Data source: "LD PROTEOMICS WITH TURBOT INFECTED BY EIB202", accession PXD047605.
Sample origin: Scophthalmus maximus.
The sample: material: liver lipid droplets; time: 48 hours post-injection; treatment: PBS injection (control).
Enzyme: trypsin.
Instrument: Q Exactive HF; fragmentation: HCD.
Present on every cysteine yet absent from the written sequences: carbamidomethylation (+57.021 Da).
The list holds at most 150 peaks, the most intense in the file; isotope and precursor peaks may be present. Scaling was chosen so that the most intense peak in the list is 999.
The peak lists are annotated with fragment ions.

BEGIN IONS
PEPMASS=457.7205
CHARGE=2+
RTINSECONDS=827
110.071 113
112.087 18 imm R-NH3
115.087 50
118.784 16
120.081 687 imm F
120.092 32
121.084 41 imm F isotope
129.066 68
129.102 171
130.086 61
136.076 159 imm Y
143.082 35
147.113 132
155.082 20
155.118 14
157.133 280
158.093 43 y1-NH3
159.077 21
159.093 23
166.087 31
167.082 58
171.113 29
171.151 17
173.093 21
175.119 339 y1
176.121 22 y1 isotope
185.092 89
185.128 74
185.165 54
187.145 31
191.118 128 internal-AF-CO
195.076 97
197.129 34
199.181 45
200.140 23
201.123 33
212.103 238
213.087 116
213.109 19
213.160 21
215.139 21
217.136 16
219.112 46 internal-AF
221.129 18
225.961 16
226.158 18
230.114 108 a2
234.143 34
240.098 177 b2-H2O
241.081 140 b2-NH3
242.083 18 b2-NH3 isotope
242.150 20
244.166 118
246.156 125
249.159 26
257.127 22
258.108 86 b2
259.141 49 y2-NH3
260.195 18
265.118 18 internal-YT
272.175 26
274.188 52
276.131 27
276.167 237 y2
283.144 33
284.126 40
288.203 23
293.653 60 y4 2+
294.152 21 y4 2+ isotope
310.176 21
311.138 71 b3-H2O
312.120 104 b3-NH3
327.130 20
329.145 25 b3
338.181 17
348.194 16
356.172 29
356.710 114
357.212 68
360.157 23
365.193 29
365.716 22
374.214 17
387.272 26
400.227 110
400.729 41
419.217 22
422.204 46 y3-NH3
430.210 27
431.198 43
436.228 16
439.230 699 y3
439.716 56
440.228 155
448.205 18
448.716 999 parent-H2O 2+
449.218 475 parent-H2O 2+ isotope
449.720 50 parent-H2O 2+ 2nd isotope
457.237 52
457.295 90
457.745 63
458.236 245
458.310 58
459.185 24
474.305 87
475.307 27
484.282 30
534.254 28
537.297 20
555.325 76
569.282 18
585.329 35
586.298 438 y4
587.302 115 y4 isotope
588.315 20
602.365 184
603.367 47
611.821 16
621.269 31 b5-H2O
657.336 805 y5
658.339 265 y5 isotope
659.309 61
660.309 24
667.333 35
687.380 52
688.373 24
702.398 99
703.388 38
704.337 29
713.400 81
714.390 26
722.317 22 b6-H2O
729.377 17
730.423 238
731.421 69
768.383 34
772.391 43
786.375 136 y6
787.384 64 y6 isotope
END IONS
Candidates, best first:
  QEAFYTR: 99%
Elemental formula: C41H59N11O13; Matched intensity: 55%; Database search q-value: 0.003; Specificity: one end was not made by the enzyme